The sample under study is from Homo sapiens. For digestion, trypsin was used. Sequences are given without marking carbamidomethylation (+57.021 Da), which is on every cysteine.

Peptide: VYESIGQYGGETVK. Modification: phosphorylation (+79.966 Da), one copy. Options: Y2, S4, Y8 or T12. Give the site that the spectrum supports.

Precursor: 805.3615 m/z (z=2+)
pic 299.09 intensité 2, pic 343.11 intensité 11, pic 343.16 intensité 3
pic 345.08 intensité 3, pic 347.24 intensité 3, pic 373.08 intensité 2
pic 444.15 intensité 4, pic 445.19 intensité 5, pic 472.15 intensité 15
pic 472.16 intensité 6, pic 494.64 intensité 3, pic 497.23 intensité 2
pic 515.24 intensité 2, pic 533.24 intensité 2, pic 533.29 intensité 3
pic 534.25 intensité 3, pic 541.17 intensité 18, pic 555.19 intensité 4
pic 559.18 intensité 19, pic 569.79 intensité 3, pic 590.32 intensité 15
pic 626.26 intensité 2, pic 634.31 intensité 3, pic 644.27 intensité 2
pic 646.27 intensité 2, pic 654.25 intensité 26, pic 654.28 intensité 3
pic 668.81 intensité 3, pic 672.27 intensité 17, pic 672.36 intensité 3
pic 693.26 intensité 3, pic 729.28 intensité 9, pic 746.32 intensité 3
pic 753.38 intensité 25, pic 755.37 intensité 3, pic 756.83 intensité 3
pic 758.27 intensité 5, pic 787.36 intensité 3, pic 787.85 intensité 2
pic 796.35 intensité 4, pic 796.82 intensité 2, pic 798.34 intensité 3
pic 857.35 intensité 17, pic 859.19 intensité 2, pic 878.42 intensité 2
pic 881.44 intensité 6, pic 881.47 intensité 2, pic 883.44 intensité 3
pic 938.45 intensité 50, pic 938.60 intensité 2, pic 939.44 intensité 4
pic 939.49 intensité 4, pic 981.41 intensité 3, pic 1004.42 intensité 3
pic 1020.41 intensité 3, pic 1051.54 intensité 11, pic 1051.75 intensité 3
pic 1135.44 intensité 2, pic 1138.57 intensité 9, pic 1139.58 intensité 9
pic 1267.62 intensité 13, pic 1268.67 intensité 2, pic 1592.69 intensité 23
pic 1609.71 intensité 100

The modification is on Y2: VY[+79.9663]ESIGQYGGETVK. When tested against b2 at 343.11, b3 at 472.15 and y12 at 1267.62, the placement at Y2 holds and the placement at S4 does not. What is seen for b4 at 559.18, y7 at 753.38 and y9 at 938.45 fits Y2 and does not fit Y8. A modification at Y2 accounts for b4 at 559.18, y7 at 753.38 and y9 at 938.45, whereas one at T12 does not.

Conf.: high
Fragment annotation:
* 533.29 = y5
* 590.32 = y6
* 753.38 = y7
* 881.44 = y8
* 938.45 = y9
* 1051.54 = y10
* 1138.57 = y11
* 569.79 = y11^2
* 1267.62 = y12
* 634.31 = y12^2
* 343.11 = b2
* 472.15 = b3
* 559.18 = b4
* 672.27 = b5
* 729.28 = b6
* 857.35 = b7
* 1020.41 = b8
* 541.17 = b4-18
* 654.25 = b5-18
* 444.15 = a3
* 644.27 = a5
* 796.35 = precursor-18^2
* 1609.71 = precursor
* 1139.58 = y11 isotope